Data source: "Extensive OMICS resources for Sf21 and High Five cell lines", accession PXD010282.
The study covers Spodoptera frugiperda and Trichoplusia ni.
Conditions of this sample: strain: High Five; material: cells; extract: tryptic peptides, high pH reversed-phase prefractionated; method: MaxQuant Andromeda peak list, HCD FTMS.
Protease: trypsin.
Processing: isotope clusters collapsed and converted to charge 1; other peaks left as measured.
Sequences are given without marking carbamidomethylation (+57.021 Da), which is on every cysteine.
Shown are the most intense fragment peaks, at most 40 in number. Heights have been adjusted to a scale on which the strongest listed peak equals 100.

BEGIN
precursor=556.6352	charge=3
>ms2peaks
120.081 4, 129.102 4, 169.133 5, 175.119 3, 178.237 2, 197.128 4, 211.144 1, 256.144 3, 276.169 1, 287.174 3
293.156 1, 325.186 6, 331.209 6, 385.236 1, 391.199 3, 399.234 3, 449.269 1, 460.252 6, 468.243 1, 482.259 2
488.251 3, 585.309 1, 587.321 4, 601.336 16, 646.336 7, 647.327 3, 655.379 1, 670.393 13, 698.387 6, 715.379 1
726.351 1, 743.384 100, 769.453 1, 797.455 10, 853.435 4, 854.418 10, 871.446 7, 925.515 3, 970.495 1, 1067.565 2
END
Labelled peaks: 175.119 y1 | 331.209 y3 | 460.252 y4 | 646.336 y5 | 743.384 y6 | 871.446 y7 | 1067.565 y9 | 276.169 b2 | 391.199 b3 | 488.251 b4 | 601.336 b5 | 698.387 b6 | 797.455 b7 | 399.234 b7²⁺ | 925.515 b8 | 726.351 y6-NH3 | 853.435 y7-H2O | 854.418 y7-NH3 | 670.393 a6 | 169.133 int(PV-CO) | 197.128 int(PV) | 211.144 int(PL) | 325.186 int(PVQ) | 120.081 F immonium
Top hit: FKDPLPVQPWEGVR (confident, 99%)
Modified residues: none
Precursor mass error: +0.4 ppm
Protein: Carboxylic ester hydrolase (LOC113495333, A0A7E5VNR7)
Position in protein: 72-85
Measured neutral mass: 1666.884 Da